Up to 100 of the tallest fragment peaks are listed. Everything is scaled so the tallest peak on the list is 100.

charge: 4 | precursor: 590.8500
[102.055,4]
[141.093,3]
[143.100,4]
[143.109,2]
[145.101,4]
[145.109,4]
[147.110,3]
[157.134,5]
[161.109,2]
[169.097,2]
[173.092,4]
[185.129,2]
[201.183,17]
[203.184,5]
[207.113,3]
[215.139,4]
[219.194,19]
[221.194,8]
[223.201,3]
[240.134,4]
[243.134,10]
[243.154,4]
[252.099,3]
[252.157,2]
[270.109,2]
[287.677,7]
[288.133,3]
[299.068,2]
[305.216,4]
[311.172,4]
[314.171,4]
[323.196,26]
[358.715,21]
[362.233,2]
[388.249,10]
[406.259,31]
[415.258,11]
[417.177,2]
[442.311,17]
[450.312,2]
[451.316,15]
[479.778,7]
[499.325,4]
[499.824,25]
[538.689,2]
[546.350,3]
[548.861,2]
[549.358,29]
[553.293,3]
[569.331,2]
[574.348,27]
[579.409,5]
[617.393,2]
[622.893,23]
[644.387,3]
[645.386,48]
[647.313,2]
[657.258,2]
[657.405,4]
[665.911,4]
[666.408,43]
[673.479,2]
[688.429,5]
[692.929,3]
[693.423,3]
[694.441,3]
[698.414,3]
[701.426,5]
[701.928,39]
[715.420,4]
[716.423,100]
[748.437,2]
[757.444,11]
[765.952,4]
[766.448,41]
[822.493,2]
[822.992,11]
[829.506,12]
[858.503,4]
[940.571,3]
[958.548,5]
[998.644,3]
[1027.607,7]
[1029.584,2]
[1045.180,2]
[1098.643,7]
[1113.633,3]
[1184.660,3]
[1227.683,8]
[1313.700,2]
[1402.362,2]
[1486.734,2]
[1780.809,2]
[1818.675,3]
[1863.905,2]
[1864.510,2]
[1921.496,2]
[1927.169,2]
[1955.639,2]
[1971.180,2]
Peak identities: 451.316 = y1+, 442.311 = y2++, 998.644 = y3+, 499.824 = y3++, 549.358 = y4++, 622.893 = y5++, 666.408 = y6++, 701.928 = y7++, 766.448 = y8++, 822.992 = y9++, 858.503 = y10++, 406.259 = b1+, 574.348 = b3+, 645.386 = b4+, 716.423 = b5+, 829.506 = b6+, 958.548 = b7+, 1029.584 = b8+, 657.405 = y6-H2O++, 692.929 = y7-H2O++, 757.444 = y8-H2O++, 698.414 = b5-H2O+, 546.350 = a3+, 617.393 = a4+, 688.429 = a5+, 157.134 = int. AI-CO, 169.097 = int. PA, 185.129 = int. AI, 215.139 = int. IE-CO, 240.134 = int. PAA, 243.134 = int. IE, 311.172 = int. PAAA, 314.171 = int. AIE, 553.293 = int. PAAAIE, 102.055 = Imm-E, 305.216 = intact tag, 693.423 = y7-H2O++ isotope
Putative peptide: (itraq8)-TPAAAIEASFVDK(itraq8)K(itraq8) - confident
PTMs: an iTRAQ 8-plex tag on the N-terminus, an iTRAQ 8-plex tag on K13 and an iTRAQ 8-plex tag on K14 | Formula: C86[13C]21H178N25[15N]3O30 | Error: -7.2 ppm | Bonds covered: 12 of 13 | Measured neutral mass: 2359.371 Da | Order not fixed by the main ion series: P2-A3

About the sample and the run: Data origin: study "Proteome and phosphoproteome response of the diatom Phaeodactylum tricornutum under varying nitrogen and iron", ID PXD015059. organism=Phaeodactylum tricornutum. The sample: material: cells; fraction: fraction 1. The peptides were measured on LTQ Orbitrap Velos.